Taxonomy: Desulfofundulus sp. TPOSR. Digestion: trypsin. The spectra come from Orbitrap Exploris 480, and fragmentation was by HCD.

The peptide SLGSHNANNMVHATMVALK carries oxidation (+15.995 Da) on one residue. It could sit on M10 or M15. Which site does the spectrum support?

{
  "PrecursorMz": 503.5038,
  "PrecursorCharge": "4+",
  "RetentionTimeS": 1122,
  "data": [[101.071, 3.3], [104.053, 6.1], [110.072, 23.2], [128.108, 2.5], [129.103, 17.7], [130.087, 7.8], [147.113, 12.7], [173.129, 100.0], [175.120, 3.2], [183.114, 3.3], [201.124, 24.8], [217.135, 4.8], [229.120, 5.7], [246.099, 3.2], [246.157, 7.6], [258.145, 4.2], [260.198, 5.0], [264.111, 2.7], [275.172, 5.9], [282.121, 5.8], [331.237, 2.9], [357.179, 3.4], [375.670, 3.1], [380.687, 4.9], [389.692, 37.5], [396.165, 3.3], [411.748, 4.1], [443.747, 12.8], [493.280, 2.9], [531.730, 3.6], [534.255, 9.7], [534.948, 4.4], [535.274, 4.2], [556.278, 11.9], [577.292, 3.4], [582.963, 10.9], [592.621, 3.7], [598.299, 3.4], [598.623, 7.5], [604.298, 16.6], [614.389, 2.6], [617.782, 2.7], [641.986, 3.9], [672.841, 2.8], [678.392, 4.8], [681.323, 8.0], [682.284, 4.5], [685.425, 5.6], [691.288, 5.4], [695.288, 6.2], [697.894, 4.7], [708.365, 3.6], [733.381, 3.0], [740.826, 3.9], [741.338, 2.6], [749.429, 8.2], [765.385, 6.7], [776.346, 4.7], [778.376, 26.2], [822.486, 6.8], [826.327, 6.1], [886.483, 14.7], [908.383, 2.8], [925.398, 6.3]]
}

Ion(s) y8++ at 443.747, y7+ at 749.429 and y8+ at 886.483: match for M15, no match for M10. The site is M15, that is, SLGSHNANNMVHATM(ox)VALK.

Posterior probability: 0.99
Ion assignments: immonium M 104.053 | immonium H 110.072 | y1-H2O+ 129.103 | y1-NH3+ 130.087 | y1+ 147.113 | a2+ 173.129 | b2-H2O+ 183.114 | b2+ 201.124 | b3+ 258.145 | y2+ 260.198 | int. GSH-H2O 264.111 | int. GSH 282.121 | y3+ 331.237 | int. GSHN 396.165 | y8-CH4SO++ 411.748 | y8++ 443.747 | y9++ 493.280 | y15+++ 556.278 | y17+++ 604.298 | y6-CH4SO+ 614.389 | y18+++ 641.986 | y12++ 672.841 | y6+ 678.392 | y7-CH4SO+ 685.425 | y13++ 708.365 | y14-CH4SO++ 733.381 | y7+ 749.429 | y14++ 765.385 | y8-CH4SO+ 822.486 | y8+ 886.483